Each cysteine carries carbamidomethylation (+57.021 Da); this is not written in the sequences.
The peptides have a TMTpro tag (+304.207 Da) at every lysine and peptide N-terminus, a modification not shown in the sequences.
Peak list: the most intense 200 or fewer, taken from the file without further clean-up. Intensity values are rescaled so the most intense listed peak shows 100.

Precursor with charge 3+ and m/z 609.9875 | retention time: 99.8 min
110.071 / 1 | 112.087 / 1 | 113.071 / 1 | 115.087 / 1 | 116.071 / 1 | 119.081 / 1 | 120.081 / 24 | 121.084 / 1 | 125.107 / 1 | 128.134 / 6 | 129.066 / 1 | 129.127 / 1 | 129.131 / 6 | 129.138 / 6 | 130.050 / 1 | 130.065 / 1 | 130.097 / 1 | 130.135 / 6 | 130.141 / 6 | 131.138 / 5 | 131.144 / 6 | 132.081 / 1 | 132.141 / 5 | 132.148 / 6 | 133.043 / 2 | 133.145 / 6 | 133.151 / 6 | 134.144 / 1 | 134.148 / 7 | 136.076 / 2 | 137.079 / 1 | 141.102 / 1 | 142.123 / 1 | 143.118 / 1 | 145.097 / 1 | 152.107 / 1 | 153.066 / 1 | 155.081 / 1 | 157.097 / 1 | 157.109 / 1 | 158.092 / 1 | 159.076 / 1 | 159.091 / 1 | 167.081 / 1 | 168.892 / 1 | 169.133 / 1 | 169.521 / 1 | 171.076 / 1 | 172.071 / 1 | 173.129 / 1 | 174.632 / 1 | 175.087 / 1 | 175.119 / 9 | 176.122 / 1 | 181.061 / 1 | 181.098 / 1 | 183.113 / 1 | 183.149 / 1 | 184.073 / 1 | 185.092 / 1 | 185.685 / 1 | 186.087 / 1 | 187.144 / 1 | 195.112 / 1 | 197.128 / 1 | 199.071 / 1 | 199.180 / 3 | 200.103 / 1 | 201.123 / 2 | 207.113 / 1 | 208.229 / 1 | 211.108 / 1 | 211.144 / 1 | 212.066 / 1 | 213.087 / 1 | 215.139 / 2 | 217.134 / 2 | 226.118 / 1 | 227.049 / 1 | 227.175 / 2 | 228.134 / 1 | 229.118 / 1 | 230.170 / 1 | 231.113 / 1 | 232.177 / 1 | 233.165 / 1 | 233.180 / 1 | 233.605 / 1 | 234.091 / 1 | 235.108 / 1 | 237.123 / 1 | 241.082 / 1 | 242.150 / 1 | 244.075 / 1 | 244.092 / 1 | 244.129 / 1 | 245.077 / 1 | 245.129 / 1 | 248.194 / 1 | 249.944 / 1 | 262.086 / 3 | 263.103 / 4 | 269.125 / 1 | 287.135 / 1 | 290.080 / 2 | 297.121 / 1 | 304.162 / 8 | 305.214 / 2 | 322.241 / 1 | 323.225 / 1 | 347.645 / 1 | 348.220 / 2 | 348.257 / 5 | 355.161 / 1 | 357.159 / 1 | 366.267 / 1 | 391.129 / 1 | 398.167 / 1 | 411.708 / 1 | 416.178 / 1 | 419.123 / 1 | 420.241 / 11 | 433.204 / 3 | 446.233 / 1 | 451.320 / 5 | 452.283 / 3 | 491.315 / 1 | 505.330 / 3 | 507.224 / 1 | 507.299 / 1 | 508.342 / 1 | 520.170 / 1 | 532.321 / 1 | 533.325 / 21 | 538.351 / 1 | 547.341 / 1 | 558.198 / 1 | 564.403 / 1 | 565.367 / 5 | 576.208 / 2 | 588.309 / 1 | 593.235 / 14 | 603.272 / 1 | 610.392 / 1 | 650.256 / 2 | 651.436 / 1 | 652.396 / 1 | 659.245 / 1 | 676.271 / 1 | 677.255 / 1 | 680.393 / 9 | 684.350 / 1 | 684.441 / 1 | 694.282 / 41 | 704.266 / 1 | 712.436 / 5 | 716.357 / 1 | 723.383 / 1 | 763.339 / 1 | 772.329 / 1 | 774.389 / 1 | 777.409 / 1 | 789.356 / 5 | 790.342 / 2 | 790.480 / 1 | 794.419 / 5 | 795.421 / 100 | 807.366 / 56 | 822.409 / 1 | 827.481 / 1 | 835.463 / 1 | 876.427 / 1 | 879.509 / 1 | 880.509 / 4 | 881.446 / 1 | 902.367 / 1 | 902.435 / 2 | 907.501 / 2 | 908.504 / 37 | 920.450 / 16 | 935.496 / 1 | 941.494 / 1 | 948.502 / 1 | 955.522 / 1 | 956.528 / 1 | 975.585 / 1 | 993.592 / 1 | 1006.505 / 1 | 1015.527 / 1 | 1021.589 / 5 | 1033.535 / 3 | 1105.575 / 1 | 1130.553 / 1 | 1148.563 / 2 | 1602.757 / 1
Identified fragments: 175.119 y1 | 304.162 y2 | 433.204 y3 | 593.235 y4 | 297.121 y4^2 | 694.282 y5 | 347.645 y5^2 | 807.366 y6 | 920.450 y7 | 1033.535 y8 | 1148.563 y9 | 420.241 b1 | 533.325 b2 | 680.393 b3 | 795.421 b4 | 908.504 b5 | 1021.589 b6 | 157.109 y1-18 | 158.092 y1-17 | 287.135 y2-17 | 416.178 y3-17 | 576.208 y4-17 | 676.271 y5-18 | 677.255 y5-17 | 789.356 y6-18 | 790.342 y6-17 | 902.435 y7-18 | 1015.527 y8-18 | 1130.553 y9-18 | 777.409 b4-18 | 505.330 a2 | 652.396 a3 | 880.509 a5 | 993.592 a6 | 187.144 internal LT-28 | 197.128 internal LT-18 | 199.180 internal LI-28 | 201.123 internal DL-28 | 215.139 internal LT | 227.175 internal LI | 229.118 internal DL | 234.091 internal TC-28 | 235.108 internal FD-28 | 244.075 internal TC-18 | 262.086 internal TC | 263.103 internal FD | 290.080 internal CE | 391.129 internal TCE | 419.123 internal CEE | 520.170 internal TCEE | 112.087 imm R-17 | 120.081 imm F | 133.043 imm C(cam) | 305.214 cleaved tag | 128.134 tag reporter | 129.127 tag reporter | 129.131 tag reporter | 129.138 tag reporter | 130.135 tag reporter | 130.141 tag reporter | 131.138 tag reporter | 131.144 tag reporter | 132.141 tag reporter | 132.148 tag reporter | 133.145 tag reporter | 133.151 tag reporter | 134.144 tag reporter | 134.148 tag reporter | 121.084 imm F M+1 | 176.122 y1 M+1
Call: DLFDLILTCEER [very high, 99%]
Modified residues: only the fixed ones | Formula: C74[13C]7H131N17[15N]2O26S | Calculated monoisotopic mass: 1826.9409 Da | Precursor mass error: -0.1 ppm | Matched intensity: 84% | Backbone bonds with an ion: 11 of 11 | From protein: RNA polymerase II subunit A C-terminal domain phosphatase SSU72 (Ssu72, Q4KLK9) | Residues: 103-114 | Measured neutral mass: 1826.941 Da | Stretches of unproven order: none

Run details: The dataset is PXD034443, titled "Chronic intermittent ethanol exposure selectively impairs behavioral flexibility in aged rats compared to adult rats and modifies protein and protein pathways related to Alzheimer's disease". This one is from Rattus norvegicus. Experimental condition: material: hippocampus; time: aged (70 weeks old at start); tmt mix: ethanol gavage and water gavage rats; fraction: 3. The digesting enzyme was trypsin. Analysis was carried out on Q Exactive HF.